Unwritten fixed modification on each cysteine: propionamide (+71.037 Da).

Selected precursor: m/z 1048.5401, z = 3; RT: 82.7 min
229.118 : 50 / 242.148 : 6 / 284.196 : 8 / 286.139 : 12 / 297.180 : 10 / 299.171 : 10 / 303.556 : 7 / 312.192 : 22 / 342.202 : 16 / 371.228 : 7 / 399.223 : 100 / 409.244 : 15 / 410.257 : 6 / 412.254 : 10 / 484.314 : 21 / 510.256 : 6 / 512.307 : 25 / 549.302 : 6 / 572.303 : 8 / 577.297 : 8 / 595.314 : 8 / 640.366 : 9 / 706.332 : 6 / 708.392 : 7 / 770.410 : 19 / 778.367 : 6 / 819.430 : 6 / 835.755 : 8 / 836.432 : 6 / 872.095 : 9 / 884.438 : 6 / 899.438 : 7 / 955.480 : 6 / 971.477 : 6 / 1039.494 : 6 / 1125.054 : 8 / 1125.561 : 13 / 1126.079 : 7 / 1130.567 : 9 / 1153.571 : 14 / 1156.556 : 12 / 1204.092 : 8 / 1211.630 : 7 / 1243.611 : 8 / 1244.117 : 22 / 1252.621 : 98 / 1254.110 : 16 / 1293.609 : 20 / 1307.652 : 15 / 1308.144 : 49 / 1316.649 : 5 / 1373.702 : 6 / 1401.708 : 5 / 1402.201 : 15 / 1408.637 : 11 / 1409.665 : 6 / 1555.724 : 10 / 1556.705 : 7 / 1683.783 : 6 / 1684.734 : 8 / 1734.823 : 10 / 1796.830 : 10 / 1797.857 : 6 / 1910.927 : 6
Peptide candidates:
1. DLLGIQPTGPLELLQFDHGQSNPTYYVK (99%)
Mods: none | Intensity explained: 75% | Bonds covered: 20 of 27 | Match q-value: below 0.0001 | Protein: Acyl-CoA dehydrogenase family member 10 (LOC511425, A0AAA9TJ26) | Residues: 342-369 | Organism: Bos taurus | Measured neutral mass: 3142.598 Da | Residues the ladder does not order: D1-L2, P10-E12, G19-Q20, P23-T24, Y26-K28
Annotated peaks:
229.118 : 50 b(2)+ / 242.148 : 6 internal IQ / 284.196 : 8 internal LLG / 286.139 : 12 ? / 297.180 : 10 ? / 299.171 : 10 internal GIQ / 303.556 : 7 ? / 312.192 : 22 ? / 342.202 : 16 b(3)+ / 371.228 : 7 a(4)+ / 399.223 : 100 b(4)+ / 409.244 : 15 y(3)+ / 410.257 : 6 ? / 412.254 : 10 internal LGIQ / 484.314 : 21 a(5)+ / 510.256 : 6 ? / 512.307 : 25 b(5)+ / 549.302 : 6 ? / 572.303 : 8 y(4)+ / 577.297 : 8 ? / 595.314 : 8 ? / 640.366 : 9 b(6)+ / 706.332 : 6 ? / 708.392 : 7 ? / 770.410 : 19 y(6)+ / 778.367 : 6 y(13)++ / 819.430 : 6 ? / 835.755 : 8 ? / 836.432 : 6 ? / 872.095 : 9 ? / 884.438 : 6 y(7)+ / 899.438 : 7 ? / 955.480 : 6 y(16)++ / 971.477 : 6 y(8)+ / 1039.494 : 6 ? / 1125.054 : 8 y(19)++ / 1125.561 : 13 y(19)++ iso1 / 1126.079 : 7 ? / 1130.567 : 9 b(21)++ / 1153.571 : 14 y(20)++ / 1156.556 : 12 y(10)+ / 1204.092 : 8 y(21)++ / 1211.630 : 7 ? / 1243.611 : 8 y(22)-H2O++ / 1244.117 : 22 y(22)-NH3++ / 1252.621 : 98 y(22)++ / 1254.110 : 16 ? / 1293.609 : 20 y(11)+ / 1307.652 : 15 y(23)-H2O++ / 1308.144 : 49 y(23)-NH3++ / 1316.649 : 5 y(23)++ / 1373.702 : 6 ? / 1401.708 : 5 y(25)++ / 1402.201 : 15 y(25)++ iso1 / 1408.637 : 11 y(12)+ / 1409.665 : 6 ? / 1555.724 : 10 y(13)+ / 1556.705 : 7 ? / 1683.783 : 6 y(14)+ / 1684.734 : 8 ? / 1734.823 : 10 ? / 1796.830 : 10 y(15)+ / 1797.857 : 6 ? / 1910.927 : 6 ?

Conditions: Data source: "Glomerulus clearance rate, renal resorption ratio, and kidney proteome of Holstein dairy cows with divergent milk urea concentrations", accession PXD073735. The sample is from Bos taurus. Enzymatic digestion was performed using trypsin. The measurements were made on Q Exactive HF.